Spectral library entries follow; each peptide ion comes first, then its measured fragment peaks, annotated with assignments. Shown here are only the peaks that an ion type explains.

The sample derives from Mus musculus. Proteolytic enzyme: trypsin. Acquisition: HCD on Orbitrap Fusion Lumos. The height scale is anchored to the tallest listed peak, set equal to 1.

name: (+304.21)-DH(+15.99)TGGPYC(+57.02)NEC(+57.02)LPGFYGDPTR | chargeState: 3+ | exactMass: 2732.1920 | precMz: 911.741
136.076: 0.043 [Y immonium], 155.082: 0.123 [internal-GP], 175.119: 0.143 [y1], 226.083: 0.043 [internal-NE-H2O], 244.093: 0.040 [internal-NE], 275.081: 0.068 [internal-C(+57.02)N], 290.081: 0.043 [internal-EC(+57.02)], 302.150: 0.084 [internal-PGF], 305.214: 0.034 [tag ion], 355.208: 0.037 [y3-H2O],
356.193: 0.076 [y3-NH3], 357.179: 0.044 [b4-H2O++], 366.186: 0.086 [b4++], 373.220: 1.000 [y3], 386.114: 0.041 [internal-C(+57.02)NE-H2O], 394.698: 0.114 [b5++], 404.125: 0.168 [internal-C(+57.02)NE], 420.242: 0.079 [b1], 443.224: 0.039 [b6++], 505.241: 0.044 [y9++],
545.270: 0.070 [y5], 573.294: 0.055 [b2], 637.263: 0.064 [internal-PGFYGD], 674.346: 0.058 [b3], 708.335: 0.129 [y6], 726.313: 0.072 [b10++], 731.366: 0.141 [b4], 760.393: 0.063 [a5], 770.378: 0.044 [b5-H2O], 788.387: 0.803 [b5],
855.401: 0.045 [y7], 856.406: 0.049 [y7 M+1], 885.435: 0.039 [b6], 1009.476: 0.815 [y9], 1020.506: 0.230 [a7], 1048.504: 0.378 [b7], 1122.564: 0.059 [y10], 1208.536: 0.077 [b8], 1282.592: 0.107 [y11]
Posterior probability: 0.90

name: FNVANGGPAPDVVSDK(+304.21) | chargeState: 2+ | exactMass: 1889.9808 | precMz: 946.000
120.081: 0.150 [F immonium], 169.097: 0.073 [internal-PA], 212.103: 0.056 [internal-GGP], 213.087: 0.139 [internal-PD], 229.094: 0.036 [internal-NGG], 234.124: 0.068 [a2], 245.093: 0.100 [b2-NH3], 262.119: 0.712 [b2], 283.140: 0.061 [internal-GGPA], 285.156: 0.052 [internal-NVA],
305.215: 0.105 [tag ion], 312.156: 0.190 [internal-PDV], 342.181: 0.036 [internal-VANG], 361.187: 0.253 [b3], 381.178: 0.052 [internal-PAPD], 411.225: 0.082 [internal-PDVV], 451.320: 0.510 [y1], 480.245: 0.059 [internal-PAPDV], 529.241: 0.057 [b5-NH3], 566.347: 0.231 [y2],
586.262: 0.053 [b6-NH3], 643.284: 0.072 [b7-NH3], 644.857: 0.048 [y10++], 653.380: 0.868 [y3], 752.448: 0.470 [y4], 851.517: 0.234 [y5], 966.547: 0.086 [y6], 1045.591: 0.067 [y7-H2O], 1063.597: 1.000 [y7], 1134.632: 0.057 [y8],
1231.684: 0.217 [y9], 1288.712: 0.096 [y10], 1345.732: 0.120 [y11]
Posterior probability: 0.99

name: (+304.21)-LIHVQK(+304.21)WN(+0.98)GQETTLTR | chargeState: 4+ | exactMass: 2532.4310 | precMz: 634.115
110.071: 0.671 [H immonium], 159.092: 0.066 [W immonium], 175.119: 0.169 [y1], 305.215: 0.260 [tag ion], 334.725: 0.812 [b3++], 384.260: 0.147 [b4++], 390.304: 0.054 [a1], 418.299: 0.384 [b1], 443.296: 0.228 [b6+++], 448.289: 0.173 [b5++],
490.296: 0.054 [y4], 505.323: 0.061 [b7+++], 531.384: 1.000 [b2], 543.665: 0.216 [b8+++], 561.370: 0.065 [internal-QK(+304.21)], 591.347: 0.175 [y5], 640.449: 0.082 [a3], 668.443: 0.301 [b3], 720.388: 0.092 [y6], 767.512: 0.080 [b4],
819.945: 0.196 [y11++], 848.448: 0.065 [y7], 862.476: 0.067 [internal-QK(+304.21)WN(+0.98)], 874.968: 0.056 [y12-H2O++], 875.460: 0.142 [y12-NH3++], 883.974: 0.260 [y12++], 905.471: 0.888 [y8], 933.508: 0.144 [y13++], 1002.482: 0.055 [y9-H2O], 1003.468: 0.061 [y9-NH3],
1020.498: 0.526 [y9], 1206.578: 0.212 [y10]
Posterior probability: 0.99